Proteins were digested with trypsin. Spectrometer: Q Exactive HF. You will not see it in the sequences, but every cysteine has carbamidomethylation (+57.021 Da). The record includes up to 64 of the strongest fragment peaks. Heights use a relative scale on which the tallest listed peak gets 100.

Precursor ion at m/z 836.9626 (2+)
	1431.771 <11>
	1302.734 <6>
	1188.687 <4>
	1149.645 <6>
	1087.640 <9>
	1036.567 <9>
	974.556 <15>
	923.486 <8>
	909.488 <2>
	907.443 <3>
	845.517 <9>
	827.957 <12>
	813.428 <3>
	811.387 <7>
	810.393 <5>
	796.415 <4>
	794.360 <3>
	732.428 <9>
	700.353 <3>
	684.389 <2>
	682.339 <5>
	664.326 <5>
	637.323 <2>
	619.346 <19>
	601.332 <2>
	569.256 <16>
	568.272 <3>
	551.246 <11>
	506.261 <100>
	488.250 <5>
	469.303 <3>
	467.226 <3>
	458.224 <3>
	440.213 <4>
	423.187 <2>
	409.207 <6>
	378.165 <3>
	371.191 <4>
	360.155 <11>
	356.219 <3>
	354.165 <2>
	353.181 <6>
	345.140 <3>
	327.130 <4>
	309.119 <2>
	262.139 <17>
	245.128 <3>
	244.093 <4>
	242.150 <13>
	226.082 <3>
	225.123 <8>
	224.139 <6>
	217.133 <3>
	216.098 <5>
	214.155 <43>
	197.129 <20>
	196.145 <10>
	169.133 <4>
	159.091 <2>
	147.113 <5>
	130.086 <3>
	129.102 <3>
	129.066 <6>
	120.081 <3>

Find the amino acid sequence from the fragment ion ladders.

From precursor m/z 836.9626 and charge 2+, the neutral mass comes to 1671.911 Da.

Series: y; read from: C-terminus; start: water plus a proton (19.018):
y1 147.113: +128.095 = K
y2 262.139: +115.026 = D
y3 409.207: +147.068 = F
y4 506.261: +97.054 = P
y5 619.346: +113.085 = L/I
y6 732.428: +113.082 = L/I
y7 845.517: +113.089 = L/I
y8 974.556: +129.039 = E
y9 1087.640: +113.084 = L/I
y10 1188.687: +101.047 = T
y11 1302.734: +114.047 = N
y12 1431.771: +129.037 = E
Step from the last y ion to MH+: 241.15 = a gap that could be L/I + Q

For the b series, read from the N-terminus and start from a proton (1.007):
b2 242.150: +241.143 = a gap that could be L/I + Q
b3 371.191: +129.041 = E

Partial sequence: (241.143 Da)ENTLELLLPFDK. L stands for leucine or isoleucine, which have the same mass.

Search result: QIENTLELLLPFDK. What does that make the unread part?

QI accounts for the 241.143 gap (calc. 241.143).
The whole peptide comes to 1671.908 Da, against 1671.911 measured.

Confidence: 0.99
Fragment matches: immonium F 120.081, y1-H2O 129.102, y1-NH3 130.086, y1 147.113, a2 214.155, int. NT 216.098, int. PF-CO 217.133, b2-H2O 224.139, b2-NH3 225.123, int. EN-H2O 226.082, b2 242.150, int. EN 244.093, int. PF 245.128, y2 262.139, int. ENT-H2O 327.130, int. ENT 345.140, b3-H2O 353.181, b3-NH3 354.165, int. LEL 356.219, int. PFD 360.155, b3 371.191, y3 409.207, int. IENT 458.224, b4-H2O 467.226, int. LELL 469.303, y4-H2O 488.250, y4 506.261, b5-H2O 568.272, b5-NH3 569.256, y5-H2O 601.332, y5 619.346, b6-NH3 682.339, y6 732.428, b7-H2O 810.393, b7-NH3 811.387, parent-H2O^2 827.957, y7 845.517, b8-H2O 923.486, y8 974.556, b9-H2O 1036.567, y9 1087.640, b10-H2O 1149.645, y10 1188.687, y11 1302.734, y12 1431.771